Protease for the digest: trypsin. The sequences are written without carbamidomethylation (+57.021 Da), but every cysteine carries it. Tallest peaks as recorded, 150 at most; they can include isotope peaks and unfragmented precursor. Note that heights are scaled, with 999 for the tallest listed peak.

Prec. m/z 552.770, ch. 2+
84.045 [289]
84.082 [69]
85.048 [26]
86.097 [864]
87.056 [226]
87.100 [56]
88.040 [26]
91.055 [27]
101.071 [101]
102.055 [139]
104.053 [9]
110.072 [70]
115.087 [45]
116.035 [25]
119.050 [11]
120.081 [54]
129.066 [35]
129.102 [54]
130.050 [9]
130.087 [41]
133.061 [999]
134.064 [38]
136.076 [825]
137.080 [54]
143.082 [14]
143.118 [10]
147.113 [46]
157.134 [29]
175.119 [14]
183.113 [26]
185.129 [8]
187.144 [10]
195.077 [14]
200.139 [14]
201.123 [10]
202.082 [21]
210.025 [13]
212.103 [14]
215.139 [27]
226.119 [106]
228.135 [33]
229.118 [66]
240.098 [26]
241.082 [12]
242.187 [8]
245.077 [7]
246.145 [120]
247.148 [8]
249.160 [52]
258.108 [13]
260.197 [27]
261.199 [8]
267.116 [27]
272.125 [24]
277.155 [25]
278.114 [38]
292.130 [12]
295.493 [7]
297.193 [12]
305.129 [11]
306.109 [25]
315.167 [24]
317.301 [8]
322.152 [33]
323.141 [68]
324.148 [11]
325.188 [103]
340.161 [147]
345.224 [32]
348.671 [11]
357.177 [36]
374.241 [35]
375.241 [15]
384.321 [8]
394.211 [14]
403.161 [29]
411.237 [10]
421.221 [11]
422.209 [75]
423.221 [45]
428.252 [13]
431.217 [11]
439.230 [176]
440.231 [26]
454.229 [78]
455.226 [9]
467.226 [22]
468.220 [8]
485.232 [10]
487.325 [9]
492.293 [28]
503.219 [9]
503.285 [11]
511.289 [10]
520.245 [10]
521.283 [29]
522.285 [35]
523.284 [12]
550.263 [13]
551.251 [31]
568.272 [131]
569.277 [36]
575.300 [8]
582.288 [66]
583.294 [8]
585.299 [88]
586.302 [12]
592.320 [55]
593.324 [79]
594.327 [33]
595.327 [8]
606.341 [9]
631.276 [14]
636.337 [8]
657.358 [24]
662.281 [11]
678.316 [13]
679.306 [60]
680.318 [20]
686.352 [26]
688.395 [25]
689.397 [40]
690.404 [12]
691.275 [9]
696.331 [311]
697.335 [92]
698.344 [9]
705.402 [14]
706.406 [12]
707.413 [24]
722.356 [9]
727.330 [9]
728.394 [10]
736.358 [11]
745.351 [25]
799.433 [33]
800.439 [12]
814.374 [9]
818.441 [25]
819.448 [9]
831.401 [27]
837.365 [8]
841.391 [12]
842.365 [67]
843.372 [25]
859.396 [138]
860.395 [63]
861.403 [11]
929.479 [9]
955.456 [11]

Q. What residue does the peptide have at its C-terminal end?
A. Asparagine, i.e. N.

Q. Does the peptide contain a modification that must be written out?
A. The answer is no.

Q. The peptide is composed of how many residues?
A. The peptide has 9 residues.

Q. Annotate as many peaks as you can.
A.
- 133.061: y_1 +N
- 246.145: y_2 +L
- 212.103: b_2 +NP
- 340.161: b_3 +Q
- 439.230: b_4 +V
- 568.272: b_5 +E
- 696.331: b_6 +Q
- 859.396: b_7 +Y
- 116.035: y_1-NH3
- 228.135: y_2-H2O
- 229.118: y_2-NH3
- 520.245: y_4-NH3
- 195.077: b_2-NH3
- 322.152: b_3-H2O
- 421.221: b_4-H2O
- 550.263: b_5-H2O
- 678.316: b_6-H2O
- 679.306: b_6-NH3
- 841.391: b_7-H2O
- 842.365: b_7-NH3
- 955.456: b_8-NH3
- 87.056: a_1
- 411.237: a_4
- 831.401: a_7
- 226.119: int. PQ
- 240.098: int. EQ-H2O
- 249.160: int. YL-CO
- 258.108: int. EQ
- 277.155: int. YL
- 292.130: int. QY
- 325.188: int. PQV
- 357.177: int. QVE
- 454.229: int. PQVE
- 485.232: int. QVEQ
- 582.288: int. PQVEQ
- 745.351: int. PQVEQY
- 84.045: imm(E-H2O)
- 86.097: imm(L/I)
- 101.071: imm(Q)
- 102.055: imm(E)
- 136.076: imm(Y)
- 85.048: imm(E-H2O)+i
- 87.100: imm(L/I)+i
- 134.064: y_1+i
- 137.080: imm(Y)+i
- 247.148: y_2+i
- 440.231: b_4+i
- 569.277: b_5+i
- 583.294: int. PQVEQ+i
- 697.335: b_6+i
- 698.344: b_6+2i
- 843.372: b_7-NH3+i
- 860.395: b_7+i
- 861.403: b_7+2i

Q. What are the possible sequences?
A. NPQVEQYLN
ID confidence: confident, 99%
Other possibilities: none

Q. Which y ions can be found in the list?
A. y1 and y2.

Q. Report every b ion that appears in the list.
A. b2, b3, b4, b5, b6 and b7.

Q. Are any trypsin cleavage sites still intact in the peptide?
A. The peptide contains none.

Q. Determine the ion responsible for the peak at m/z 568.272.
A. Ion b_5 is the peak at m/z 568.272: the first 5 residues (NPQVE), charge 1+.